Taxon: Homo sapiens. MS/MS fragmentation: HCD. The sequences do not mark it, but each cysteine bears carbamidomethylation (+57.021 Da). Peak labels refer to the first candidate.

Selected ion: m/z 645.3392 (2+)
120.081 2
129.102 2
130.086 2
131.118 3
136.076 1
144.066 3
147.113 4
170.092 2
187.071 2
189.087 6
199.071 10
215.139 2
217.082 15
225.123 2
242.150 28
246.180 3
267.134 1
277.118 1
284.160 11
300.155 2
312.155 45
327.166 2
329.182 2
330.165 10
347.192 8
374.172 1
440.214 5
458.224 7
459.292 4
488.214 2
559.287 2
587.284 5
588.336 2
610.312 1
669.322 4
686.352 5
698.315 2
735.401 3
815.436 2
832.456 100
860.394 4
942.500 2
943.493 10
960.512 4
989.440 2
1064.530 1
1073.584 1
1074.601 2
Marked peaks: 147.113 is y1, 246.180 is y2, 459.292 is y4, 588.336 is y5, 735.401 is y6, 832.456 is y7, 960.512 is y8, 217.082 is b2, 330.165 is b3, 458.224 is b4, 129.102 is y1-H2O, 130.086 is y1-NH3, 815.436 is y7-NH3, 942.500 is y8-H2O, 943.493 is y8-NH3, 199.071 is b2-H2O, 312.155 is b3-H2O, 440.214 is b4-H2O, 189.087 is a2, 215.139 is int TL, 242.150 is int LQ, 277.118 is int FE, 374.172 is int PFE, 488.214 is int PFEN, 587.284 is int PFENV, 686.352 is int PFENVV, 120.081 is imm F
Match: DTLQPFENVVK (prob. 99%)
Molecular formula: C58H92N14O19
Monoisotopic mass: 1288.6663 Da
Mass error: -1.9 ppm
Explained intensity: 83%
Protein: Retroviral-like aspartic protease 1 (ASPRV1, Q53RT3)
Protein's organism: Homo sapiens